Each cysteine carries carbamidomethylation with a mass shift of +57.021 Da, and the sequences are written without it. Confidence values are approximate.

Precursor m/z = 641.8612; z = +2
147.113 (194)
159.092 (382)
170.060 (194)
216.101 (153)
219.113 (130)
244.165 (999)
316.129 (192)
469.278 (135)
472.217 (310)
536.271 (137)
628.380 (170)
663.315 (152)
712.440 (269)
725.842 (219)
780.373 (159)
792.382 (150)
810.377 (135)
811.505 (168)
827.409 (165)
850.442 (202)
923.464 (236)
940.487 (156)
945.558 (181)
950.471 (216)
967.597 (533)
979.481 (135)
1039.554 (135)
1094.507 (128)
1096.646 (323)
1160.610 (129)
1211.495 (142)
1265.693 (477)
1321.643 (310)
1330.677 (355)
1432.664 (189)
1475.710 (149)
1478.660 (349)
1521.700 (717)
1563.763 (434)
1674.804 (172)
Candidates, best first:
1. WEK(fo)VQQLVPK	0.90
Modified residues: formylation on K3 | Elemental formula: C60H95N15O16 | Calculated monoisotopic mass: 1281.7081 Da | Matched intensity: 43% | Source protein: Alpha-actinin-4 (ACTN4, O43707) | Position in protein: 623-632 | Precursor neutral mass: 1281.708 Da
Labelled peaks:
147.11,y1
244.17,y2
712.44,y6
811.51,y7
967.60,y8
1096.65,y9
316.13,b2
472.22,b3
827.41,b6
940.49,b7
1039.55,b8
810.38,b6-NH3
923.46,b7-NH3
469.28,internal VQQL
159.09,imm W

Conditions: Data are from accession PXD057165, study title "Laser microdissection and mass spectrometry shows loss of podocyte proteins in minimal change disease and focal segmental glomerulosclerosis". The material is from Homo sapiens. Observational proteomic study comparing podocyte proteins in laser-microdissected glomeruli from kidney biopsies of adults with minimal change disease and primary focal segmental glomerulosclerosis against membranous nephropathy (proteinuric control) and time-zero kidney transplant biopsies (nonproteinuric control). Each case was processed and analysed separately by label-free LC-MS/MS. Experimental condition: material: kidney glomeruli (laser-microdissected, FFPE biopsy); clinical group: membranous nephropathy. Enzyme used for proteolysis: trypsin. The mass spectrometer used for acquisition was Q Exactive.